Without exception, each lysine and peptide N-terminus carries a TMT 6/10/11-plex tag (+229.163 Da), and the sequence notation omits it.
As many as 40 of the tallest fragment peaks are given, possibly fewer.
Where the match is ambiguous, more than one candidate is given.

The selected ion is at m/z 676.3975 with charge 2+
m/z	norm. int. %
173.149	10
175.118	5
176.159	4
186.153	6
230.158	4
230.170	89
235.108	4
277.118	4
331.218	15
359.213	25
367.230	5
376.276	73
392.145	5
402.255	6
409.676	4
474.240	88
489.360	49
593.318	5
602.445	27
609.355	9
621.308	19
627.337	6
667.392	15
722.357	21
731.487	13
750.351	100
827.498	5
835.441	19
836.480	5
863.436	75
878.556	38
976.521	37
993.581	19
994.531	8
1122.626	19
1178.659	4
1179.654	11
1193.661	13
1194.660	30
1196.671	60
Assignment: EDFEIIK (medium, 80%); else EDFEILK (very low, 20%)
Leucine and isoleucine cannot be told apart here.
Neutral mass: 1350.780 Da
Ion assignments under the best match: 376.276 y1 | 489.360 y2 | 602.445 y3 | 731.487 y4 | 878.556 y5 | 993.581 y6 | 359.213 b1 | 474.240 b2 | 621.308 b3 | 750.351 b4 | 863.436 b5 | 976.521 b6 | 331.218 a1 | 593.318 a3 | 722.357 a4 | 835.441 a5 | 667.392 precursor-H2O 2+ | 277.118 internal FE | 392.145 internal DFE | 230.170 intact tag

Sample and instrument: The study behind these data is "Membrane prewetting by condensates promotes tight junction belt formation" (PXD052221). The sample was taken from Canis lupus familiaris. Sample details: strain: MDCK-II. For digestion, trypsin was used. Spectrometer: Orbitrap Fusion Lumos.